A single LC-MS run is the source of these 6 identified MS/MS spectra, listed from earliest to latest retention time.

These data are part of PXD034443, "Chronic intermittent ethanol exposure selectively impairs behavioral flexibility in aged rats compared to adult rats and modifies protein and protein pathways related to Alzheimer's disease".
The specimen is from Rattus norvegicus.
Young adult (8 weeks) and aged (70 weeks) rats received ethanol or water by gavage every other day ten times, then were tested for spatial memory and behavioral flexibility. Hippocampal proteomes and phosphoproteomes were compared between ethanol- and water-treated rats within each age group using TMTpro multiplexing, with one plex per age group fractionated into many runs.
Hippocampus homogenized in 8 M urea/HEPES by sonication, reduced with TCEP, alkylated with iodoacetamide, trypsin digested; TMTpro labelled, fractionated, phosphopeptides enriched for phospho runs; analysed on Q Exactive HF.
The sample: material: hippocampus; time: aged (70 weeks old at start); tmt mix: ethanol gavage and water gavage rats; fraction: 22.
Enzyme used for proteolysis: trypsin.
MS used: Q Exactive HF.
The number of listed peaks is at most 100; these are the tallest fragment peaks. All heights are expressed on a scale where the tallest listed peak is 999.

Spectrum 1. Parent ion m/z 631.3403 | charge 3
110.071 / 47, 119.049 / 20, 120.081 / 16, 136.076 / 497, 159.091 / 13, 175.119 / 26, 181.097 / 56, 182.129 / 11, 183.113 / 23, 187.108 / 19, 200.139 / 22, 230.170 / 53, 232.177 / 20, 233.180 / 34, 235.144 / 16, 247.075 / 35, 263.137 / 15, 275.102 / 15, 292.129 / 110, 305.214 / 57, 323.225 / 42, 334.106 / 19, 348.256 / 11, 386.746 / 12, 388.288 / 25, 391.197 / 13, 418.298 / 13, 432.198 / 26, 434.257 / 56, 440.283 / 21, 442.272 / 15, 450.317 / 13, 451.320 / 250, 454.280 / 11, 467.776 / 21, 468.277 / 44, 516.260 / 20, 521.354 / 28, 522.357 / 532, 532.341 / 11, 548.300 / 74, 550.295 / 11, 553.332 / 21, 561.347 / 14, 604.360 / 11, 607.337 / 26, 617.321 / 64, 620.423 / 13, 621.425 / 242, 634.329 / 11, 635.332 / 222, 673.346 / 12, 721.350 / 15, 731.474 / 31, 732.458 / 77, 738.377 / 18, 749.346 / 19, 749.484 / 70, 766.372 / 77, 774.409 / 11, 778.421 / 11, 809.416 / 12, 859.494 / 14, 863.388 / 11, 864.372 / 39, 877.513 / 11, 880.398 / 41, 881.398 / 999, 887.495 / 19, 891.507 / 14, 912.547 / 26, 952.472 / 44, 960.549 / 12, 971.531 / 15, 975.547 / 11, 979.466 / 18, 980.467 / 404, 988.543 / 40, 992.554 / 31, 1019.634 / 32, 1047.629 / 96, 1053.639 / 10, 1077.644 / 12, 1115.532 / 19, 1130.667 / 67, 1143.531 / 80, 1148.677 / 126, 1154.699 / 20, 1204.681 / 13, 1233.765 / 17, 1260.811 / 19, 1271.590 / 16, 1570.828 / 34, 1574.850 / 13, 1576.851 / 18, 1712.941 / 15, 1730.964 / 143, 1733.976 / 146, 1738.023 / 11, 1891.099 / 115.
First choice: [+304.2071]-ENSMDVYQVAK[+304.2071] (0.99)
Elemental formula: C70[13C]14H136N16[15N]4O26S
Monoisotopic mass: 1891.0006 Da
Bonds covered: 10 of 10
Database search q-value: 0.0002
Protein match: Receptor-type tyrosine-protein phosphatase zeta (Ptprz1, Q62656)
Position in protein: 2247-2257
Explained peaks: Y immonium at 136.076; VY-CO internal at 235.144; MD internal at 247.075; VY internal at 263.137; YQ internal at 292.129; cleaved tag at 305.214; SMD internal at 334.106; VYQ internal at 391.197; b1 at 434.257; y1 at 451.320; y2 at 522.357; b2 at 548.300; a3 at 607.337; b3-H2O at 617.321; y3 at 621.425; b3 at 635.332; y4-H2O at 731.474; y4-NH3 at 732.458; a4 at 738.377; b4-NH3 at 749.346; y4 at 749.484; b4 at 766.372; b5-H2O at 863.388; b5-NH3 at 864.372; b5 at 881.398; y5 at 912.547; a6 at 952.472; b6 at 980.467; a7 at 1115.532; b7 at 1143.531; b8 at 1271.590

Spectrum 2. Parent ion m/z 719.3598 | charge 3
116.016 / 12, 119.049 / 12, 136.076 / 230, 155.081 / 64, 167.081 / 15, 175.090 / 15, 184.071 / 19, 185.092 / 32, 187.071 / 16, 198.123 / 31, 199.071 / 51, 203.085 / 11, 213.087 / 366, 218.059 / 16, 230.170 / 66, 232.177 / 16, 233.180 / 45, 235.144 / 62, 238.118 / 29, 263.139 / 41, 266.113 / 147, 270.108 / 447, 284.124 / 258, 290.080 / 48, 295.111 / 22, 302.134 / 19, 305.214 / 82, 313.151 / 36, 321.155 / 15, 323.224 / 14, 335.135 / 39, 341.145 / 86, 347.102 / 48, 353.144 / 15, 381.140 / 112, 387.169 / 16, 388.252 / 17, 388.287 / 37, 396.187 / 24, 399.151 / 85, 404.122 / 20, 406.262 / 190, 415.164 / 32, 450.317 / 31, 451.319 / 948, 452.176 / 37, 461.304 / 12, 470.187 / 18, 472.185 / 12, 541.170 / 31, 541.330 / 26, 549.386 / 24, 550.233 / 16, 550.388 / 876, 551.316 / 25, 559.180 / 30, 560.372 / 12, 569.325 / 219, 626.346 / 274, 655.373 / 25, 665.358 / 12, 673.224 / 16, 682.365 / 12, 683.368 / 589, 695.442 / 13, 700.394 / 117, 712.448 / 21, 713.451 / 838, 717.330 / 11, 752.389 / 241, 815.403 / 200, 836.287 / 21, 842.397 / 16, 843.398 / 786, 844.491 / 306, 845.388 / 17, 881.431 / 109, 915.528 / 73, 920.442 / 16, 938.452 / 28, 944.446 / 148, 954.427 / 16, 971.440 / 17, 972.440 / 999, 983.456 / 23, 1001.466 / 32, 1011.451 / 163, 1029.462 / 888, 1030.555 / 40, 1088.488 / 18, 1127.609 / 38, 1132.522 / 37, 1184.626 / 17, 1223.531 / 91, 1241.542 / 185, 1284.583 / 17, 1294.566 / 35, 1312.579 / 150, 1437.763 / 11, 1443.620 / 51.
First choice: [+304.2071]-TYGGC[+57.0215]EGPDAMYVK[+304.2071] (0.99)
Elemental formula: C82[13C]14H148N18[15N]4O29S2
Monoisotopic mass: 2155.0575 Da
Bonds covered: 13 of 13
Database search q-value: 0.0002
Explained peaks: Y immonium at 136.076; GP internal at 155.081; AM-CO internal at 175.090; PD-CO internal at 185.092; EG internal at 187.071; AM internal at 203.085; PD internal at 213.087; GC[+57.0215] internal at 218.059; YV-CO internal at 235.144; YV internal at 263.139; EGP-H2O internal at 266.113; GPD internal at 270.108; EGP internal at 284.124; C[+57.0215]E internal at 290.080; MY internal at 295.111; cleaved tag at 305.214; GPDA internal at 341.145; GC[+57.0215]E internal at 347.102; EGPD internal at 399.151; GGC[+57.0215]E internal at 404.122; b1 at 406.262; PDAM internal at 415.164; y1 at 451.319; a2 at 541.330; y2 at 550.388; b2-H2O at 551.316; b2 at 569.325; b3 at 626.346; a4 at 655.373; b4-H2O at 665.358; b4 at 683.368; y3-H2O at 695.442; y3 at 713.451; a5 at 815.403; b5 at 843.398; y4 at 844.491; y5 at 915.528; a6 at 944.446; b6-H2O at 954.427; b6 at 972.440; a7 at 1001.466; b7-H2O at 1011.451; b7 at 1029.462; y6 at 1030.555; y7 at 1127.609; y8 at 1184.626; b9-H2O at 1223.531; b9 at 1241.542; a10 at 1284.583; b10-H2O at 1294.566; b10 at 1312.579; b11 at 1443.620

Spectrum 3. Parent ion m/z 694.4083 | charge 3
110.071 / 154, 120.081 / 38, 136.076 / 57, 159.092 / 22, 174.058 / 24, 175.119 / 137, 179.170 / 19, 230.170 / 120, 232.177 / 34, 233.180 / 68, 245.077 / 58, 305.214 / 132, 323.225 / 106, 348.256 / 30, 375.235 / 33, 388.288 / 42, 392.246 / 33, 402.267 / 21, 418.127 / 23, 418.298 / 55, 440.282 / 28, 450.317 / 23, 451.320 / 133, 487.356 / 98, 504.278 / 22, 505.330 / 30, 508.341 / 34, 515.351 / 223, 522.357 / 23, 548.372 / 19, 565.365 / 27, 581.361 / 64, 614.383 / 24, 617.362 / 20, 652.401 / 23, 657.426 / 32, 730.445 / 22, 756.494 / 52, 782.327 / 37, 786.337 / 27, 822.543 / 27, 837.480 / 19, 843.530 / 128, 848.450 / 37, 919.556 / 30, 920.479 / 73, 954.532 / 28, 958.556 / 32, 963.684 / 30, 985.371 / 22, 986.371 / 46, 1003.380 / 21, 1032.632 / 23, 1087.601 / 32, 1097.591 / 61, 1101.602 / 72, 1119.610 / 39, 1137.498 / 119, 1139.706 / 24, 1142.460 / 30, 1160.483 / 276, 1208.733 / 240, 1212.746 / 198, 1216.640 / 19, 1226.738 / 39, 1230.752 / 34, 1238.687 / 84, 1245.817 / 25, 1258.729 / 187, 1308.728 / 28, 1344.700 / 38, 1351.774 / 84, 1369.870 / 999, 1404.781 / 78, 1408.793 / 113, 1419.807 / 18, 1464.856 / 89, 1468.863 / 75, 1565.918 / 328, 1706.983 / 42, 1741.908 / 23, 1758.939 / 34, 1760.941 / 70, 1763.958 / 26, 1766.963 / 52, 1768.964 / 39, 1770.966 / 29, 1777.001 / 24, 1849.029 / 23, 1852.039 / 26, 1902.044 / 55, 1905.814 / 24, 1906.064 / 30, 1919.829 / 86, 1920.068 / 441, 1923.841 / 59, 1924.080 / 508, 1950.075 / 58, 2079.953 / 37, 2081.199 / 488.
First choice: [+304.2071]-K[+304.2071]QEEDLLIEISR (0.90)
Elemental formula: C79[13C]14H159N19[15N]4O29
Monoisotopic mass: 2080.2025 Da
Bonds covered: 10 of 11
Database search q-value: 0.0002
Protein match: Choline/ethanolamine kinase (Chkb, O54783)
Position in protein: 333-344
Explained peaks: y1 at 175.119; cleaved tag at 305.214; y3 at 375.235; y4 at 504.278; y5 at 617.362; y6 at 730.445; y7 at 843.530; y8 at 958.556; y9 at 1087.601; y10 at 1216.640; b5 at 1238.687; y11 at 1344.700; b6 at 1351.774; b7 at 1464.856; b9 at 1706.983; parent at 2081.199

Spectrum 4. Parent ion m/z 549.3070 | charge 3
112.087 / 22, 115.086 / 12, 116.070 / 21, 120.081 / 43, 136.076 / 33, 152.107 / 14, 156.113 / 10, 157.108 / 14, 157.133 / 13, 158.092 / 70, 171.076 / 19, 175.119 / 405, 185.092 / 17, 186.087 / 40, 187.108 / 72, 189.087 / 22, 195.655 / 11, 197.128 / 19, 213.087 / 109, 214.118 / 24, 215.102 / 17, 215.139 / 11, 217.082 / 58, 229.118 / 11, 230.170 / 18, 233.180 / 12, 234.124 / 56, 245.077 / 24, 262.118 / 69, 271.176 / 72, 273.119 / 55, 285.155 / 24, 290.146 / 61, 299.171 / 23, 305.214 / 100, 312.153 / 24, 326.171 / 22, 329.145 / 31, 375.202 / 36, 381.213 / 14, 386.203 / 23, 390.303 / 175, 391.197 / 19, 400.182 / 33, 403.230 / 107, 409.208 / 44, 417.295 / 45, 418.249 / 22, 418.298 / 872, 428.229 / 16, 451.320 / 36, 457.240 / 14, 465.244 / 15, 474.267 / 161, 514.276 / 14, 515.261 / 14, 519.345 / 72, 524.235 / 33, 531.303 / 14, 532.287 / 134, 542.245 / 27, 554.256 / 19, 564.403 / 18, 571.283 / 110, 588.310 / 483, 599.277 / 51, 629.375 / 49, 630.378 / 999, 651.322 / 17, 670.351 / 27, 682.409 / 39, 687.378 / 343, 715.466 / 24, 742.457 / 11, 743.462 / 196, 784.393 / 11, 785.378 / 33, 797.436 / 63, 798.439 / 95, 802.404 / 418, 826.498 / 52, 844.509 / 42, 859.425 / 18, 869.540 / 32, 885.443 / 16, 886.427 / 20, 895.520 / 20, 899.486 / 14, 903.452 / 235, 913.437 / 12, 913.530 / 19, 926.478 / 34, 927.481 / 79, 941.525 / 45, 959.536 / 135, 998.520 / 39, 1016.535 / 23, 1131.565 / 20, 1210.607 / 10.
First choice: [+304.2071]-IPDLTDVNAIDR (0.99)
Elemental formula: C65[13C]7H121N17[15N]2O24
Monoisotopic mass: 1644.9007 Da
Bonds covered: 11 of 11
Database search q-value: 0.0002
Explained peaks: R-NH3 immonium at 112.087; y1-H2O at 157.108; y1-NH3 at 158.092; y1 at 175.119; PD-CO internal at 185.092; NA internal at 186.087; DV-CO internal at 187.108; TD-CO internal at 189.087; LT-H2O internal at 197.128; PD internal at 213.087; VN internal at 214.118; DV internal at 215.102; LT internal at 215.139; TD internal at 217.082; DL internal at 229.118; y2-NH3 at 273.119; VNA internal at 285.155; y2 at 290.146; NAI internal at 299.171; cleaved tag at 305.214; PDL internal at 326.171; DVN internal at 329.145; y3-NH3 at 386.203; a1 at 390.303; DVNA internal at 400.182; y3 at 403.230; b1 at 418.298; y4-NH3 at 457.240; y4 at 474.267; PDLTD internal at 542.245; y5-NH3 at 571.283; y5 at 588.310; b3 at 630.378; y6-NH3 at 670.351; y6 at 687.378; a4 at 715.466; b4 at 743.462; y7-H2O at 784.393; y7-NH3 at 785.378; y7 at 802.404; b5-H2O at 826.498; b5 at 844.509; y8-H2O at 885.443; y8-NH3 at 886.427; y8 at 903.452; b6-H2O at 941.525; b6 at 959.536; y9-H2O at 998.520; y9 at 1016.535; y10 at 1131.565; y11-H2O at 1210.607

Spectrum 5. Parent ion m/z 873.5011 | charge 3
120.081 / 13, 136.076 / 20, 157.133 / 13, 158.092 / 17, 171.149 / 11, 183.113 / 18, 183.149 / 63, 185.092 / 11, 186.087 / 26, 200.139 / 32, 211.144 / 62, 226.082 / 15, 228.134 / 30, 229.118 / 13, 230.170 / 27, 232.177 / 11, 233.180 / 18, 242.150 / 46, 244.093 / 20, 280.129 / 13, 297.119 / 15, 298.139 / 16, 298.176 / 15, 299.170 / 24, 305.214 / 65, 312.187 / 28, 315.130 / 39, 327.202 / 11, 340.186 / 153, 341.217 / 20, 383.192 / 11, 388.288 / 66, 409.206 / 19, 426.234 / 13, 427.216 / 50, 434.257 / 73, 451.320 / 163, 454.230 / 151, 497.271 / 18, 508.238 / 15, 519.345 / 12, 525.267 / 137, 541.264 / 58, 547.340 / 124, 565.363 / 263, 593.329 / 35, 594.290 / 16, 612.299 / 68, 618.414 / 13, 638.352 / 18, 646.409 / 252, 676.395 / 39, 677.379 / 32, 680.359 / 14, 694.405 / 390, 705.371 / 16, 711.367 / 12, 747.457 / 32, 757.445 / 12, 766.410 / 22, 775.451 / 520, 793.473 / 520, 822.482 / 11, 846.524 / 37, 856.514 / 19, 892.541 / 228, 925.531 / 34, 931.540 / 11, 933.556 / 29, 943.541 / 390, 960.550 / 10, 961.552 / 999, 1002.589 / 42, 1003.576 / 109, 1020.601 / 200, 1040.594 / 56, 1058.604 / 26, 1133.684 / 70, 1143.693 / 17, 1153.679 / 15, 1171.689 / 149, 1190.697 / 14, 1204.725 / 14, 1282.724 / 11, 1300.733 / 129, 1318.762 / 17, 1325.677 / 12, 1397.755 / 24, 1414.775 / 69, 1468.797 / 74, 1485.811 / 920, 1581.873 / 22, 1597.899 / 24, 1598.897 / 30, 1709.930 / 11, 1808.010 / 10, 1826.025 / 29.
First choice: [+304.2071]-ELVEVSPLENAIQVVENK[+304.2071] (0.99)
Elemental formula: C104[13C]14H198N24[15N]4O37
Monoisotopic mass: 2617.4824 Da
Bonds covered: 16 of 17
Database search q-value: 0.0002
Protein match: Dedicator of cyto-kinesis 3 (Dock3, F1M4N6)
Position in protein: 1500-1517
Explained peaks: NA-CO internal at 158.092; PL-CO internal at 183.149; SP internal at 185.092; NA internal at 186.087; QV-CO internal at 200.139; PL internal at 211.144; EN-H2O internal at 226.082; QV internal at 228.134; VE internal at 229.118; IQ internal at 242.150; EN internal at 244.093; ENA-H2O internal at 297.119; SPL internal at 298.176; NAI internal at 299.170; cleaved tag at 305.214; ENA internal at 315.130; QVV internal at 327.202; PLE internal at 340.186; IQV internal at 341.217; SPLE internal at 427.216; b1 at 434.257; y1 at 451.320; PLEN internal at 454.230; a2 at 519.345; PLENA internal at 525.267; b2 at 547.340; y2 at 565.363; a3 at 618.414; PLENAI internal at 638.352; b3 at 646.409; y3-H2O at 676.395; y3-NH3 at 677.379; y3 at 694.405; a4 at 747.457; b4-H2O at 757.445; b4 at 775.451; y4 at 793.473; b5-H2O at 856.514; y5 at 892.541; a6 at 933.556; b6-H2O at 943.541; b6 at 961.552; y6-H2O at 1002.589; y6-NH3 at 1003.576; y6 at 1020.601; b7-H2O at 1040.594; b7 at 1058.604; y7 at 1133.684; a8 at 1143.693; b8-H2O at 1153.679; b8 at 1171.689; y8 at 1204.725; b9-H2O at 1282.724; b9 at 1300.733; y9 at 1318.762; b10-NH3 at 1397.755; b10 at 1414.775; b11-NH3 at 1468.797; b11 at 1485.811; b12-NH3 at 1581.873; b12 at 1598.897; b13-NH3 at 1709.930; b14-H2O at 1808.010; b14 at 1826.025

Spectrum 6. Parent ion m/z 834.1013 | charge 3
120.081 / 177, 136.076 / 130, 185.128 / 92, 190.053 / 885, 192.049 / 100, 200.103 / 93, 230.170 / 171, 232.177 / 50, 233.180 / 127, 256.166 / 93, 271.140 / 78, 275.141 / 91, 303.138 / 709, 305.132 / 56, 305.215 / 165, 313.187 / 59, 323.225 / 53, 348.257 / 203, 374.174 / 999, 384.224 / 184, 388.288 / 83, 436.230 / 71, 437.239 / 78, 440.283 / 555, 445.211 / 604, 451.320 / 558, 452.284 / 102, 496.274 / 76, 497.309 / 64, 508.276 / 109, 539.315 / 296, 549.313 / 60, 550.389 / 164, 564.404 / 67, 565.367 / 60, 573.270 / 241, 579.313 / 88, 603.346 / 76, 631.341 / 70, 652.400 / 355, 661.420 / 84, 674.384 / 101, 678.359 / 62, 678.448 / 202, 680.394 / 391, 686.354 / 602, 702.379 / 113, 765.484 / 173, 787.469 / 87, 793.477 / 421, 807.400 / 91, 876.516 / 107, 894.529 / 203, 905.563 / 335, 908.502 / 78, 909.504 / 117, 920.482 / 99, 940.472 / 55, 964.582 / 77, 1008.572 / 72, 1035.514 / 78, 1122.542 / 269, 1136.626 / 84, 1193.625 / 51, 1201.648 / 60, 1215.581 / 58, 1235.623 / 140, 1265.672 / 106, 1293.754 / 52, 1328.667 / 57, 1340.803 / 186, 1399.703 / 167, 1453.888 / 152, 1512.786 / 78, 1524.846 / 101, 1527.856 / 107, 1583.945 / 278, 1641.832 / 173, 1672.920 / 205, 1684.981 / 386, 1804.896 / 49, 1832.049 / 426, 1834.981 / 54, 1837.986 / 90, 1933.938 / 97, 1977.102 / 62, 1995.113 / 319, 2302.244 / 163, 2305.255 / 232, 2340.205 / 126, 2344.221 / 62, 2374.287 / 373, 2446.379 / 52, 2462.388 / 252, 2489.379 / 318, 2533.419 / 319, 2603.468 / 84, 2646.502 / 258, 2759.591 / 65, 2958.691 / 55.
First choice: [+304.2071]-FIDITNQEISDLEEIGFGR (0.99)
Elemental formula: C105[13C]7H175N25[15N]2O37
Monoisotopic mass: 2499.2818 Da
Bonds covered: 15 of 18
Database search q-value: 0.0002
Explained peaks: F immonium at 120.081; cleaved tag at 305.215; y4 at 436.230; b1 at 452.284; y5 at 549.313; b2 at 565.367; a3 at 652.400; y6 at 678.359; b3 at 680.394; a4 at 765.484; b4 at 793.477; y7 at 807.400; b5-H2O at 876.516; b5 at 894.529; y8 at 920.482; b6 at 1008.572; y9 at 1035.514; y10 at 1122.542; b7 at 1136.626; y11 at 1235.623; b8 at 1265.672